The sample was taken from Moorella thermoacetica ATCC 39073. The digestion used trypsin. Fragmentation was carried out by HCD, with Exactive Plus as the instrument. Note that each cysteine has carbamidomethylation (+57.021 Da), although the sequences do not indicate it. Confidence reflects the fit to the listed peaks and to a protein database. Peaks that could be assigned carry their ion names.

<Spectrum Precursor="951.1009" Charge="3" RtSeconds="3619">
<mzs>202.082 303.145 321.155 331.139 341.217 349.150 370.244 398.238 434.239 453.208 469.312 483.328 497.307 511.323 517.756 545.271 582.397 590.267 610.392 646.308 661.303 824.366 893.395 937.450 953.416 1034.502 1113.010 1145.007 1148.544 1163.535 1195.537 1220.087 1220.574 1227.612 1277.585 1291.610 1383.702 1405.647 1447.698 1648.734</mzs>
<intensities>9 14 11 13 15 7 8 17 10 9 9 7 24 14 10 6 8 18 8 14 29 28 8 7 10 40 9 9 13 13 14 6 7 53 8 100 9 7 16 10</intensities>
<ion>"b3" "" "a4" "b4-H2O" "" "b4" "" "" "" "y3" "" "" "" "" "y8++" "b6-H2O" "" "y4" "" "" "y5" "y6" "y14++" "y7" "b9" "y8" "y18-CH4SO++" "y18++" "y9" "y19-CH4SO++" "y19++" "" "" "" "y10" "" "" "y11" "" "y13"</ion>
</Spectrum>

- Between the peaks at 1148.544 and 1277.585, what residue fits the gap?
  Difference 129.041, in line with glutamate (E) (residue mass 129.043).

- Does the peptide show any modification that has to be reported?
  Yes, it is modified: oxidation on M9.

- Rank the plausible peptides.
  1. GGSFLTGWM[Oxidation]LHNEQENPLYAHYDR [0.99]

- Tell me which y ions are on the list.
  y3, y4, y5, y6, y7, y8, y9, y10, y11, y13, y14, y18 and y19.

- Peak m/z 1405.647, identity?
  The peak at m/z 1405.647 comes from y11, that is, the last 11 residues (QENPLYAHYDR), charge 1+.